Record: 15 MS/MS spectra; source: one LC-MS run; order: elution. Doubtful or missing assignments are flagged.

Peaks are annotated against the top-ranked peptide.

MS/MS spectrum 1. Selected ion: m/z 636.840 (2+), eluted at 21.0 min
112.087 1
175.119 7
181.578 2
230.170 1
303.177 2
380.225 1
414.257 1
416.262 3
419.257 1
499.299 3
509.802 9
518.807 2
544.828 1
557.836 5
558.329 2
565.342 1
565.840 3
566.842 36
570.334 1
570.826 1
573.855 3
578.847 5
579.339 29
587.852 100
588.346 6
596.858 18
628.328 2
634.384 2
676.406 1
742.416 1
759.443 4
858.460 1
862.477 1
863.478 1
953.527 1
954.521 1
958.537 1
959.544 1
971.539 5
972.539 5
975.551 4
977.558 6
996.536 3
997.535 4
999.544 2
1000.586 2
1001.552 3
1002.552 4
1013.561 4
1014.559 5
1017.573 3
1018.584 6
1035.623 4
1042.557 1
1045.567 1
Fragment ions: y1+ +R 175.119, y2+ +Q 303.177, y3+ +I 416.262, b1+ +[+304.2071]-N 419.257, b3+ +TR 676.406, y4-H3PO4+ 499.299, b4-H3PO4+ 759.443, b4-H3PO4++ 380.225, b6-H3PO4+ 1000.586, precursor-H3PO4++ 587.852, precursor-NH3++ 628.328, R-NH3 immonium 112.087
First choice: [+304.2071]-NTRT[+79.9663]IQR [98%]

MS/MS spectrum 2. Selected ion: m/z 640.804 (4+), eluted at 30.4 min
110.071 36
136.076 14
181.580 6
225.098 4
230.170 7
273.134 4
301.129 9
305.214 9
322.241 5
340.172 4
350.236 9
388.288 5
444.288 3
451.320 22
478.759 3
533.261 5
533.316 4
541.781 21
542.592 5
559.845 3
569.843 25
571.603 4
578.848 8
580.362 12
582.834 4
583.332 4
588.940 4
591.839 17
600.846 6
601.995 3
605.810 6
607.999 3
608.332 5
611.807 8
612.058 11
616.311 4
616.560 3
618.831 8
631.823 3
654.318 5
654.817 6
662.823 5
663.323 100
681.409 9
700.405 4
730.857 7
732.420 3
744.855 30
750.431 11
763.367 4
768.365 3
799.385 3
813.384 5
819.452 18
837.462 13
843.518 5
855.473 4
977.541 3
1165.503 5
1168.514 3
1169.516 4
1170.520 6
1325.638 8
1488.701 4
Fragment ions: y1+ +K[+304.2071] 451.320, y2+ +E 580.362, y3+ +T 681.409, b6++ 541.781, b7++ +Q 605.810, b8+ +D 1325.638, b8++ 663.323, b9+ +Y 1488.701, b9++ 744.855, b10++ +H 813.384, b10+++ 542.592, b11+++ +S 571.603, y4-H3PO4+ 750.431, y5-H3PO4+ 837.462, b3-NH3+ 700.405, b8-H2O++ 654.318, b8-NH3++ 654.817, precursor-H3PO4++++ 616.311, internal-HS 225.098, internal-YH-CO 273.134, internal-YH 301.129, H immonium 110.071, Y immonium 136.076, tag ion 305.214, precursor-H3PO4++++ M+1 616.560
First choice: [+304.2071]-RQQYSDQDYHSS[+79.9663]TEK[+304.2071] [80%]; alternatively [+304.2071]-RQQYSDQDYHS[+79.9663]STEK[+304.2071] [15%]

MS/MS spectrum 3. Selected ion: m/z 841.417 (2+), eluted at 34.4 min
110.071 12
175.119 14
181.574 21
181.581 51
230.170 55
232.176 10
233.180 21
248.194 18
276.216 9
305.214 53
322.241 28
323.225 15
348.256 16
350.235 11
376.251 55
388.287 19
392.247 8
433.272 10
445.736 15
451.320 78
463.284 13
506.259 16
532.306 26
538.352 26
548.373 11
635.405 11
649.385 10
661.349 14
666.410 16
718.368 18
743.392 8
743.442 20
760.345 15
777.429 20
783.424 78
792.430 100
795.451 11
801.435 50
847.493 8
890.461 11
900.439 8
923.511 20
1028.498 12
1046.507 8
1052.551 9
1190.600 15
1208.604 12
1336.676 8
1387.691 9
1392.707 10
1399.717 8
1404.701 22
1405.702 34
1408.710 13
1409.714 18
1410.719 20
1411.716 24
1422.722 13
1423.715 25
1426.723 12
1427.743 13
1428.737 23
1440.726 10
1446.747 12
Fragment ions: y1+ +K[+304.2071] 451.320, y2+ +S 538.352, y3+ +Q 666.410, y4+ +E 795.451, y6+ +GA 923.511, y7+ +E 1052.551, b1+ +[+304.2071]-A 376.251, b2+ +S 463.284, y3-NH3+ 649.385, y9-H3PO4+ 1208.604, b3-H3PO4+ 532.306, b4-H3PO4+ 661.349, b5-H3PO4+ 718.368, b8-H3PO4+ 1046.507, a1+ 348.256, precursor-H3PO4++ 792.430, tag ion 305.214
First choice: [+304.2071]-ASS[+79.9663]EGAEQSK[+304.2071] [99%]

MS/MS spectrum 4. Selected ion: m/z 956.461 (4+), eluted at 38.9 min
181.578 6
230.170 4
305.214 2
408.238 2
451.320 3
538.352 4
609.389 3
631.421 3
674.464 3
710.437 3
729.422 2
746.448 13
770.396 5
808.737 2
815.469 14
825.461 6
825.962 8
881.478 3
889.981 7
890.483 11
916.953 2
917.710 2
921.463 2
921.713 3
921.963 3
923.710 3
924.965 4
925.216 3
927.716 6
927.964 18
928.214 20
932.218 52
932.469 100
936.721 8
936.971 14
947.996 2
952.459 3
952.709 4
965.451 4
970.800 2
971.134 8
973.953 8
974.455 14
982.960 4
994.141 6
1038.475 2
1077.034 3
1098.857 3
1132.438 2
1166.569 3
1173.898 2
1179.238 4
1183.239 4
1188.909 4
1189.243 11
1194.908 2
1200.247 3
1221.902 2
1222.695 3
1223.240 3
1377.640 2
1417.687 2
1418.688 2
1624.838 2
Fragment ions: y1+ +K[+304.2071] 451.320, y2+ +S 538.352, y3+ +A 609.389, y4+ +T 710.437, y9+ 1222.695, y13++ 825.461, y14++ +E 889.981, y24+++ 970.800, b3+ +[+304.2071]-GLR 631.421, b4+ +D 746.448, b25+++ 1038.475, b4-NH3+ 729.422, b5-H3PO4+ 815.469, b5-H3PO4++ 408.238, b11-H3PO4+ 1417.687, b15-H3PO4++ 973.953, tag ion 305.214, y13++ M+1 825.962, y14++ M+1 890.483, y24+++ M+1 971.134, b15-H3PO4++ M+1 974.455, b11-H3PO4+ M+1 1418.688
First choice: [+304.2071]-GLRDS[+79.9663]PSSSEDREEDEPSSRPVTSQTASK[+304.2071] [85%]

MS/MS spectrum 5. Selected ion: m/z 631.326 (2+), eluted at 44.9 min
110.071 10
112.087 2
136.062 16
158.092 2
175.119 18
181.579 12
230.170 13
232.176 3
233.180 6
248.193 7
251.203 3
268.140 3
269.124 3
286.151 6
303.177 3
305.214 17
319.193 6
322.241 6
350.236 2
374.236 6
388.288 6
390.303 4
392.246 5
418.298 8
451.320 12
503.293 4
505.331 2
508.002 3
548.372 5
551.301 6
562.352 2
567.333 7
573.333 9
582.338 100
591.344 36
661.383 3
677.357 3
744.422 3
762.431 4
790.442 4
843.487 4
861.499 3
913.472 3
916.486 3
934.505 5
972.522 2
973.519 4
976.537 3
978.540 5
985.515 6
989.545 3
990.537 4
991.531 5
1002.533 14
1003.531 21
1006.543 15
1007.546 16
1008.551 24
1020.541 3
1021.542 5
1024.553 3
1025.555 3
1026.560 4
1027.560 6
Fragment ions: y1+ +R 175.119, y2+ +Q 303.177, y4+ +TV 503.293, y6+ +SS 677.357, y7+ +I 790.442, y1-NH3+ 158.092, y2-NH3+ 286.151, b4-H3PO4+ 661.383, b5-H3PO4+ 762.431, b6-H3PO4+ 861.499, precursor-H3PO4++ 582.338, R-NH3 immonium 112.087, tag ion 305.214
First choice: [+304.2071]-S[+79.9663]ISSTVQR [50%]; alternatively [+304.2071]-SISS[+79.9663]TVQR [25%]; alternatively [+304.2071]-SIS[+79.9663]STVQR [20%]

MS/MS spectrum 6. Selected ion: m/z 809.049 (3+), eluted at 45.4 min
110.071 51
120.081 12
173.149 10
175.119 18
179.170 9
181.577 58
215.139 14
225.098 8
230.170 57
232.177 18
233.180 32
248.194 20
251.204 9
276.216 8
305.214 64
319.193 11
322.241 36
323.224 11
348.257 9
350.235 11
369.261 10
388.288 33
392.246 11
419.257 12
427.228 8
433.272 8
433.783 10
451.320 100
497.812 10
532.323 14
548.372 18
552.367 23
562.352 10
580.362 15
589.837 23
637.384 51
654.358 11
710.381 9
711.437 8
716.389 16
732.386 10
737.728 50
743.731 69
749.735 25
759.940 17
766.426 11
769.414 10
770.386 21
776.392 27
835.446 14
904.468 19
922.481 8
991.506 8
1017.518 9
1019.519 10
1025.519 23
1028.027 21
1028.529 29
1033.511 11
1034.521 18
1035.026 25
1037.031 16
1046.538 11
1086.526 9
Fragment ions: y1+ +K[+304.2071] 451.320, y2+ +E 580.362, y3+ +G 637.384, y3++ 319.193, y4+ +E 766.426, b1++ +[+304.2071]-K[+304.2071] 369.261, b2++ +E 433.783, b3++ +Q 497.812, y2-H2O+ 562.352, y5-H3PO4+ 835.446, y6-H3PO4+ 922.481, b4-H3PO4++ 532.323, b5-H3PO4++ 589.837, b6-H3PO4++ 654.358, precursor-H3PO4+++ 776.392, tag ion 305.214
First choice: [+304.2071]-K[+304.2071]EQS[+79.9663]DESS[+79.9663]EGEK[+304.2071] [80%]; alternatively [+304.2071]-K[+304.2071]EQS[+79.9663]DES[+79.9663]SEGEK[+304.2071] [15%]

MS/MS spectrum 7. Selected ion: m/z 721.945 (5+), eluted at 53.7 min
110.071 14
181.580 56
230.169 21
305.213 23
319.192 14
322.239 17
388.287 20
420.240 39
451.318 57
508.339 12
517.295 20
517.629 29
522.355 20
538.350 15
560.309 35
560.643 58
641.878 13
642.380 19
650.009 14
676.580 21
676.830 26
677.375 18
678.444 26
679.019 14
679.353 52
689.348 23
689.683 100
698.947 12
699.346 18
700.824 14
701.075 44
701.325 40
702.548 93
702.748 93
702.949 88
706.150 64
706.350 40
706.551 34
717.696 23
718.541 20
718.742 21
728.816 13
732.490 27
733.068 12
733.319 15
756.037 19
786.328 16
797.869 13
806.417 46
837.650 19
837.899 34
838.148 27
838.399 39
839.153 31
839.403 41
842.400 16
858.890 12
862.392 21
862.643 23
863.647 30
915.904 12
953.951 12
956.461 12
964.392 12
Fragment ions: y1+ +K[+304.2071] 451.318, y3+ +NL 678.444, y10+++ 517.295, y11+++ +E 560.309, y14+++ +PGD 650.009, y15+++ +S 679.019, b1+ +[+304.2071]-D 420.240, b4+ +VGT 677.375, b5+ +E 806.417, b10++ 728.816, b11++ +D 786.328, b15++ 964.392, y8-NH3++ 641.878, precursor-NH3^5 718.541, tag ion 305.213, y10+++ M+1 517.629, y11+++ M+1 560.643, y8-NH3++ M+1 642.380, precursor-NH3^5 M+1 718.742
First choice: [+304.2071]-DVGTEPRS[+79.9663]DDDSPGDESYPRRPDNLK[+304.2071] [85%]

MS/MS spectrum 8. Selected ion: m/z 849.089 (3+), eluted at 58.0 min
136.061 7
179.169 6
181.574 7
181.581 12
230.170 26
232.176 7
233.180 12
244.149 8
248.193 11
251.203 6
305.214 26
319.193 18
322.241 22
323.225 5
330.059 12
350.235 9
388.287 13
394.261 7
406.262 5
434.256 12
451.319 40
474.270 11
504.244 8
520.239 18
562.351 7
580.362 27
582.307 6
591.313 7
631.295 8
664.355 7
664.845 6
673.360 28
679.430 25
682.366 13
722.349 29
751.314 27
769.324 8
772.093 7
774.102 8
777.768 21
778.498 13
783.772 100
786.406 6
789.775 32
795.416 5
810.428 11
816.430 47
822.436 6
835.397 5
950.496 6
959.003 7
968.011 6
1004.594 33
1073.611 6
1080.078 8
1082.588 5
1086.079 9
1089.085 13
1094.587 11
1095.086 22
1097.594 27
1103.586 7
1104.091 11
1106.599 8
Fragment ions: y1+ +K[+304.2071] 451.319, y2+ +E 580.362, y3+ +V 679.430, y4+ +V 778.498, y6+ +PE 1004.594, b8++ 631.295, y2-H2O+ 562.351, y7-H3PO4+ 1073.611, b6-H3PO4++ 474.270, b8-H3PO4++ 582.307, b10-H3PO4++ 722.349, b12-H3PO4++ 835.397, precursor-H3PO4+++ 816.430, tag ion 305.214
First choice: [+304.2071]-S[+79.9663]SRRSSSELS[+79.9663]PEVVEK[+304.2071] [30%]; alternatively [+304.2071]-SSRRSS[+79.9663]SELS[+79.9663]PEVVEK[+304.2071] [25%]; alternatively [+304.2071]-SS[+79.9663]RRSSSELS[+79.9663]PEVVEK[+304.2071] [20%]; alternatively [+304.2071]-SSRRS[+79.9663]SSELS[+79.9663]PEVVEK[+304.2071] [20%]

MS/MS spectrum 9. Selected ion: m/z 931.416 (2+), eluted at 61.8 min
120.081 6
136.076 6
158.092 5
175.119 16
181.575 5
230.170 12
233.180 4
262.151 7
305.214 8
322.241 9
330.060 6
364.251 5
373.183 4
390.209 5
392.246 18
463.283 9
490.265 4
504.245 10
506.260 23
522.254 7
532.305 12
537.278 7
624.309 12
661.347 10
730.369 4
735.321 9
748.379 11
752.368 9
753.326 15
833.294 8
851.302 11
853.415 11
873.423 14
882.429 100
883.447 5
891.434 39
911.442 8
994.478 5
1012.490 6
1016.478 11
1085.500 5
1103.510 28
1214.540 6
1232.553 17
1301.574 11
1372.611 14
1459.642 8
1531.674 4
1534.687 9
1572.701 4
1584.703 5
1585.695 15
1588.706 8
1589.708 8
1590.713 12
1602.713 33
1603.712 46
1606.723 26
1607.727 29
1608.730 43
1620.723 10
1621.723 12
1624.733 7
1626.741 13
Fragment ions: y1+ +R 175.119, y2+ +S 262.151, y3+ +Q 390.209, y4+ +F 537.278, y5+ +S 624.309, y6+ +Q 752.368, y7+ +T 853.415, y8+ +Y 1016.478, y9+ +S 1103.510, y10+ +E 1232.553, b1+ +[+304.2071]-S 392.246, b2+ +A 463.283, y1-NH3+ 158.092, y3-NH3+ 373.183, y9-H2O+ 1085.500, y10-H2O+ 1214.540, y11-H3PO4+ 1301.574, y12-H3PO4+ 1372.611, b3-H3PO4+ 532.305, b4-H3PO4+ 661.347, b5-H3PO4+ 748.379, b6-H3PO4+ 911.442, b7-H3PO4+ 1012.490, a1+ 364.251, precursor-H3PO4++ 882.429, F immonium 120.081, Y immonium 136.076, tag ion 305.214
First choice: [+304.2071]-SAS[+79.9663]ESYTQSFQSR [99%]

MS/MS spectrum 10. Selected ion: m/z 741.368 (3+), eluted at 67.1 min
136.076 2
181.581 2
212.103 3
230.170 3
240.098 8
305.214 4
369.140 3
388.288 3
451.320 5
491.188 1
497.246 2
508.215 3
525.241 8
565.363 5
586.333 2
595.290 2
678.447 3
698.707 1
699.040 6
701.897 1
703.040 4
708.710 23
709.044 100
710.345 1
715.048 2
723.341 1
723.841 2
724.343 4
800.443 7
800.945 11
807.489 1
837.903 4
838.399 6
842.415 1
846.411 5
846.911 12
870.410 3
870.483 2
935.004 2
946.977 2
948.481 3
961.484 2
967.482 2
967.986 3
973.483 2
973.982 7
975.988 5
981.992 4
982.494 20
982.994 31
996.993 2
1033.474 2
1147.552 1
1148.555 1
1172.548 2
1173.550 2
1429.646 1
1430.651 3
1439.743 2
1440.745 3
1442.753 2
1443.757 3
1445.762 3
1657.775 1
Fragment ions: y1+ +K[+304.2071] 451.320, y2+ +N 565.363, y3+ +L 678.447, y4+ +E 807.489, y10++ 800.443, b2-H3PO4+ 240.098, b3-H3PO4+ 369.140, b4-H3PO4+ 525.241, b6-H3PO4+ 723.341, b7-H3PO4+ 870.410, b8-H3PO4+ 1033.474, b9-H3PO4++ 595.290, b11-H3PO4++ 723.841, precursor-H3PO4+++ 708.710, Y immonium 136.076, tag ion 305.214, y10++ M+1 800.945
First choice: [+42.0106]-S[+79.9663]QERPTFYRQELNK[+304.2071] [99%]

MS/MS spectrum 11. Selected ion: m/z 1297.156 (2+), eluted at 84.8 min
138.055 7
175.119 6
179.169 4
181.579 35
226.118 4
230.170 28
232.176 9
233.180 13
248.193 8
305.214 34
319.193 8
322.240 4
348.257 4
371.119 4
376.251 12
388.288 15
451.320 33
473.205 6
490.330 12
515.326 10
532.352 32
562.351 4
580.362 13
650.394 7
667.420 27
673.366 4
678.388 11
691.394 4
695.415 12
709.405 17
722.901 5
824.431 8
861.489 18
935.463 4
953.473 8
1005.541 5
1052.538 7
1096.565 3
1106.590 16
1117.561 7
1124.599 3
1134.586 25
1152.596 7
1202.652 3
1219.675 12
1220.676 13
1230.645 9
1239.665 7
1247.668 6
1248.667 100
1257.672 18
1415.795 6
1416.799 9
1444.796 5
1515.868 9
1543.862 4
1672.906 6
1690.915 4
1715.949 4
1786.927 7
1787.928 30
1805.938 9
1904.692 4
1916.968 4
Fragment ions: y1+ +K[+304.2071] 451.320, y2+ +E 580.362, y3+ +E 709.405, y4+ +D 824.431, y5+ +E 953.473, y6+ +V 1052.538, y8+ +PV 1248.667, b1+ +[+304.2071]-A 376.251, b2+ +R 532.352, b3+ +Y 695.415, y2-H2O+ 562.351, y3-H2O+ 691.394, y5-H2O+ 935.463, y8-H2O+ 1230.645, b2-NH3+ 515.326, b3-NH3+ 678.388, b5-H2O+ 861.489, b7-H3PO4+ 1005.541, b8-H3PO4+ 1134.586, b9-H3PO4+ 1247.668, b14-H3PO4+ 1786.927, a1+ 348.257, a3+ 667.420, tag ion 305.214
First choice: [+304.2071]-ARYPSGS[+79.9663]EIPVVEDEEK[+304.2071] [50%]; alternatively [+304.2071]-ARYPS[+79.9663]GSEIPVVEDEEK[+304.2071] [50%]

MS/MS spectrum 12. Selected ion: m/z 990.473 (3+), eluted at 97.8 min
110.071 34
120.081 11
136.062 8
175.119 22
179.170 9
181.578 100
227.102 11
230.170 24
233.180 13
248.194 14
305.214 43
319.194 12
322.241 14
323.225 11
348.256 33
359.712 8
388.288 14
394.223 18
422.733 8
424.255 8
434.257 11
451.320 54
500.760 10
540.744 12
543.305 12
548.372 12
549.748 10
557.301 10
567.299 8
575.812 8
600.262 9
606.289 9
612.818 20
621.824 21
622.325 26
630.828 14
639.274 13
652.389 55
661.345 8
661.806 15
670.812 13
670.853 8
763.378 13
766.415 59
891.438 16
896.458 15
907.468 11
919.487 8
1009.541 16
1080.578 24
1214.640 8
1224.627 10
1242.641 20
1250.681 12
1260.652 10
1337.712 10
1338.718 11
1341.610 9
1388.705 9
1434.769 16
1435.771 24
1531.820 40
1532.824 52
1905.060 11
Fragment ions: y1+ +R 175.119, y6+ 652.389, y8+ +ED 896.458, y9+ +L 1009.541, y10+ +A 1080.578, y12+ +GL 1250.681, y13+ +S 1337.712, y14+ +P 1434.769, y15+ +P 1531.820, y15++ 766.415, b3++ +[+304.2071]-RQE 359.712, b22++ 1341.610, b4-H3PO4++ 394.223, b5-H3PO4++ 422.733, b7-H3PO4++ 549.748, b8-H3PO4++ 606.289, b9-H3PO4++ 670.812, H immonium 110.071, tag ion 305.214, y13+ M+1 1338.718, y14+ M+1 1435.771, y15+ M+1 1532.824
First choice: [+304.2071]-RQES[+79.9663]GSS[+79.9663]LEPPSGLALEDGAHVLR [60%]; alternatively [+304.2071]-RQES[+79.9663]GS[+79.9663]SLEPPSGLALEDGAHVLR [35%]

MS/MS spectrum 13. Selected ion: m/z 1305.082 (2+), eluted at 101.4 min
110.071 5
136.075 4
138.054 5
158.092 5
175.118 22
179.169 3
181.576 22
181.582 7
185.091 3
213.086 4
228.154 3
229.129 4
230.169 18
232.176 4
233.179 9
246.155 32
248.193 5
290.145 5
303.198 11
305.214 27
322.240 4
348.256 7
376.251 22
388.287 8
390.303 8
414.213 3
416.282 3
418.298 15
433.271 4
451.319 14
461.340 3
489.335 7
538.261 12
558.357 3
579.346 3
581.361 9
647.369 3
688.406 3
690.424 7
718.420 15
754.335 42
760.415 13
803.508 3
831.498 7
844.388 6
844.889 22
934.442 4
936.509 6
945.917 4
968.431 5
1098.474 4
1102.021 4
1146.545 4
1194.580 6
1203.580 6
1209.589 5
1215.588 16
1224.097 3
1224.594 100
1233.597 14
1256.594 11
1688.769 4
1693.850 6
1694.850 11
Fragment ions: y1+ +R 175.118, y2+ +A 246.155, y4+ +YE 538.261, y6+ +SE 754.335, y8+ +VD 968.431, b1+ +[+304.2071]-A 376.251, b2+ +I 489.335, y1-NH3+ 158.092, y2-NH3+ 229.129, b3-H2O+ 558.357, b5-H3PO4+ 760.415, a1+ 348.256, a2+ 461.340, Y immonium 136.075, tag ion 305.214
First choice: [+304.2071]-AISS[+79.9663]DM[+15.9949]FFGREVDSEYEAR [45%]; alternatively [+304.2071]-AIS[+79.9663]SDM[+15.9949]FFGREVDSEYEAR [45%]

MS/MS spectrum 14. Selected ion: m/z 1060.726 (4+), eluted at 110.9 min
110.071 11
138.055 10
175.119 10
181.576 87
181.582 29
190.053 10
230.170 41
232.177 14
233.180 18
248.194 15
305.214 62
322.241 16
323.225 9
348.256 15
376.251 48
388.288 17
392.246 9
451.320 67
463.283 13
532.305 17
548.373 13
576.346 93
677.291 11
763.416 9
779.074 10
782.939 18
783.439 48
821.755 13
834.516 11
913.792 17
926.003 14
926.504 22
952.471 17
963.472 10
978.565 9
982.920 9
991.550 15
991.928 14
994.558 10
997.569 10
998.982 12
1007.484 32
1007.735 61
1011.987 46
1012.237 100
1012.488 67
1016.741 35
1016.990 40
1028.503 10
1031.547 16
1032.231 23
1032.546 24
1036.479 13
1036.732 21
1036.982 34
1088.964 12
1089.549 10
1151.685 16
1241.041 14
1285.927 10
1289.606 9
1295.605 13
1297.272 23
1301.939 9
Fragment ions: y1+ +K[+304.2071] 451.320, y8+ 1151.685, y8++ 576.346, y12++ 782.939, y17++ 1031.547, b1+ +[+304.2071]-A 376.251, b2+ +S 463.283, y4-NH3+ 834.516, y6-NH3+ 978.565, b3-H3PO4+ 532.305, a1+ 348.256, tag ion 305.214
First choice: [+304.2071]-ASS[+79.9663]TGTESS[+79.9663]DDFEERDPDLGDGIENGVGSPFRK[+304.2071] [20%]; alternatively [+304.2071]-ASS[+79.9663]T[+79.9663]GTESSDDFEERDPDLGDGIENGVGSPFRK[+304.2071] [20%]; alternatively [+304.2071]-ASS[+79.9663]TGT[+79.9663]ESSDDFEERDPDLGDGIENGVGSPFRK[+304.2071] [15%]; alternatively [+304.2071]-ASS[+79.9663]TGTES[+79.9663]SDDFEERDPDLGDGIENGVGSPFRK[+304.2071] [15%]

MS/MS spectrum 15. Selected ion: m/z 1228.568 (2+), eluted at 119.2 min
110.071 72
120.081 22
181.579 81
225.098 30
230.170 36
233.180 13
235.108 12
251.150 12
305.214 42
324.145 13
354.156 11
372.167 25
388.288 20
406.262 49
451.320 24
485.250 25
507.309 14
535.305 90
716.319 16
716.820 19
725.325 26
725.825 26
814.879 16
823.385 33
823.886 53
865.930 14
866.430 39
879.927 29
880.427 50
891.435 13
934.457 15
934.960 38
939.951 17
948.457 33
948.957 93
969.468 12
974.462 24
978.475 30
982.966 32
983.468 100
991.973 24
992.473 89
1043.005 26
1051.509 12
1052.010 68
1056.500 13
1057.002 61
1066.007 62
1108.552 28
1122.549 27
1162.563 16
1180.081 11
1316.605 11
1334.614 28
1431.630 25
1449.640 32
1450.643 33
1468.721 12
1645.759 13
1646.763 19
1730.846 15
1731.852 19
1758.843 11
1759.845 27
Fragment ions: b1+ +[+304.2071]-T 406.262, b2+ +E 535.305, b6+ 891.435, b8+ +RD 1162.563, b10+ +GD 1334.614, b11+ +D 1449.640, b11++ 725.325, b10-H2O+ 1316.605, b11-H2O+ 1431.630, b11-H2O++ 716.319, b13-H3PO4+ 1645.759, b13-H3PO4++ 823.385, b14-H3PO4+ 1758.843, b14-H3PO4++ 879.927, b15-H3PO4++ 948.457, b16-H3PO4++ 991.973, a2+ 507.309, internal-HSF-H2O 354.156, internal-HSF 372.167, internal-LHSF 485.250, H immonium 110.071, F immonium 120.081, tag ion 305.214, b11-H2O++ M+1 716.820, b11++ M+1 725.825, b13-H3PO4++ M+1 823.886, b14-H3PO4++ M+1 880.427, b11+ M+1 1450.643, b13-H3PO4+ M+1 1646.763
First choice: [+304.2071]-TEPSGDRDGDDLT[+79.9663]LHSFLP [99%]

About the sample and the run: The sample derives from Mus musculus. Sample details: material: bone marrow-derived macrophages. Digested with trypsin. Fragmentation was carried out by HCD, with Orbitrap Eclipse as the instrument.